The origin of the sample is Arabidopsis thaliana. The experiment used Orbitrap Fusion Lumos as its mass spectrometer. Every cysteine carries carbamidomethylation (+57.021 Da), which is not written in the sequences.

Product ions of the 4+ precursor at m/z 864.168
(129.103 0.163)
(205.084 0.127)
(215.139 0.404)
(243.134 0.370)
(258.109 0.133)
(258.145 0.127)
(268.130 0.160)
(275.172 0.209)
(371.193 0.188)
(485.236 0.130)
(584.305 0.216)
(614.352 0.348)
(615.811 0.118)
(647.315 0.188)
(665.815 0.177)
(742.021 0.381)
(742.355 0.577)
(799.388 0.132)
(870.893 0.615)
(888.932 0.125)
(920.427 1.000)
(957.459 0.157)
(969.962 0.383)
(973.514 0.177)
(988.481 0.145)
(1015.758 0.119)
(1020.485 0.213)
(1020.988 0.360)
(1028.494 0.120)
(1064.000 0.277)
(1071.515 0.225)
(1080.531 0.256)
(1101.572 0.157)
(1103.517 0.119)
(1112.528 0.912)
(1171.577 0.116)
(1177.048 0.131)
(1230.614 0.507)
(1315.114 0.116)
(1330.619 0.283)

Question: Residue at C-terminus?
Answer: K (lysine).

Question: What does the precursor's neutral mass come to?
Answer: 3452.643 Da = 4 × (m/z − 1.00728).

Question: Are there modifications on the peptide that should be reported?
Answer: Yes, the following: oxidation on M21.

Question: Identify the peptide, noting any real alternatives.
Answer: LEQNVNKFQEPSTVVGESHPM(+15.99)DVEEPLEQK, probability 99%

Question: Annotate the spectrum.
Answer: 275.172 is y2 | 614.352 is y5 | 1330.619 is y11 | 665.815 is y11++ | 870.893 is y15++ | 920.427 is y16++ | 969.962 is y17++ | 1020.485 is y18++ | 1064.000 is y19++ | 1112.528 is y20++ | 742.021 is y20+++ | 1177.048 is y21++ | 957.459 is y25+++ | 1028.494 is y27+++ | 243.134 is b2 | 371.193 is b3 | 485.236 is b4 | 584.305 is b5 | 973.514 is b8 | 1101.572 is b9 | 1230.614 is b10 | 615.811 is b10++ | 129.103 is y1-H2O | 258.145 is y2-NH3 | 988.481 is y18-CH4SO++ | 1080.531 is y20-CH4SO++ | 1103.517 is y20-H2O++ | 215.139 is a2 | 258.109 is internal EQ | 742.355 is y20+++ M+1 | 1020.988 is y18++ M+1

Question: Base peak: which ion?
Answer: That's y16++ at m/z 920.427, in other words the last 16 residues (VGESHPMDVEEPLEQK), charge 2+.

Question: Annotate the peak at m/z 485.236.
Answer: The ion observed at m/z 485.236 is b4. It represents the first 4 residues (LEQN), charge 1+.